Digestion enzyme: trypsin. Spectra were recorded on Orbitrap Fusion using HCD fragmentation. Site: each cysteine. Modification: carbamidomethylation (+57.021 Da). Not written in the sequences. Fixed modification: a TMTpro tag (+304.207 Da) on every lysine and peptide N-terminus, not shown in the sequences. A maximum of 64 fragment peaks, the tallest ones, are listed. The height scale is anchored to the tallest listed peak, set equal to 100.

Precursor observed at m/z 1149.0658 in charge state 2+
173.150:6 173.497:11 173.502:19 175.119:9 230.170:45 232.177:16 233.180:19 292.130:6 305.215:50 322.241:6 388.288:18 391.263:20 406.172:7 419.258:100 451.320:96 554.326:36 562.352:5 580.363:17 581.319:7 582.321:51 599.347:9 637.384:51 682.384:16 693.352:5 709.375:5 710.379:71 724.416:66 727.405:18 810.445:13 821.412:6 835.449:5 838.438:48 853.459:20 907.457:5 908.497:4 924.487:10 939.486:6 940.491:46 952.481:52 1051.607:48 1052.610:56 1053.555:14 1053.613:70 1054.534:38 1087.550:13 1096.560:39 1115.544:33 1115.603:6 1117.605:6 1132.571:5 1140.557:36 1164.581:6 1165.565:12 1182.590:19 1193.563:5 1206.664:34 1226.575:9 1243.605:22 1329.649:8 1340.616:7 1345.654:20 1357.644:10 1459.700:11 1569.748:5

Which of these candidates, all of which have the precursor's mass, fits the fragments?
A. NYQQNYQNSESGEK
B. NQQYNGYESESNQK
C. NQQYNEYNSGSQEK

A, NYQQNYQNSESGEK.

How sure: almost certain, 99%
Peaks accounted for:
ion	m/z
y1	451.32
y2	580.36
y3	637.38
y4	724.42
y5	853.46
y6	940.49
y7	1054.53
y8	1182.59
y9	1345.65
y10	1459.70
b1	419.26
b2	582.32
b3	710.38
b4	838.44
b5	952.48
b6	1115.54
b7	1243.61
b8	1357.64
y2-H2O	562.35
y5-H2O	835.45
y8-H2O	1164.58
y8-NH3	1165.57
y11-H2O	1569.75
b3-NH3	693.35
b4-NH3	821.41
b7-NH3	1226.58
b8-NH3	1340.62
a1	391.26
a2	554.33
a3	682.38
a4	810.45
a5	924.49
a6	1087.55
a8	1329.65
p-NH3(2+)	1140.56
internal-YQ	292.13
internal-QNY	406.17
whole tag	305.22